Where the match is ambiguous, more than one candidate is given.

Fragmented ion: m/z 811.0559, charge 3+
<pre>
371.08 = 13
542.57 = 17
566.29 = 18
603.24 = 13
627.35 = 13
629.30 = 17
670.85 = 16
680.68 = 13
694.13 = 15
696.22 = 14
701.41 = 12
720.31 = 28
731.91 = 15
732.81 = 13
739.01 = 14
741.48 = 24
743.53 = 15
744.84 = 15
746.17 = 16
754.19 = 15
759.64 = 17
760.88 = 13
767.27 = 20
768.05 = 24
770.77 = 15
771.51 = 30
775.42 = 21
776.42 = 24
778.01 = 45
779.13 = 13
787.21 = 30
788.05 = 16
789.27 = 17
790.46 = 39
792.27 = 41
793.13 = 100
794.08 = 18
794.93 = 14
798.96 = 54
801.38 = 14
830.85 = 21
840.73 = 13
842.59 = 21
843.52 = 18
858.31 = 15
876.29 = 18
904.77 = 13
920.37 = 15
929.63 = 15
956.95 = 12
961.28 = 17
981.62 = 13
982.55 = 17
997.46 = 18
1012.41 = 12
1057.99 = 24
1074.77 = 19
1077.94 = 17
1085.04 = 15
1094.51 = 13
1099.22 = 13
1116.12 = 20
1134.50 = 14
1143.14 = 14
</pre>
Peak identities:
566.29 y(5)
842.59 y(7) +YL
929.63 y(8) +S
961.28 y(17)²⁺
771.51 b(6)
Leading candidate: FESFFLSSTQAQ(deam)QSYLQGFSK (0.40); alternatively FESFFLSSTQAQQSYLQGFSK via the M+1 peak (0.15); alternatively FESFFLSSTQAQQ(deam)SYLQGFSK (0.15); alternatively FESFFLSSTQ(deam)AQQSYLQGFSK (0.15)
Neutral mass: 2430.146 Da

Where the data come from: Cleaved with trypsin. MS2 spectra: CID, acquired on LTQ Orbitrap Velos. The fragment scans are low resolution (about ±0.5 m/z).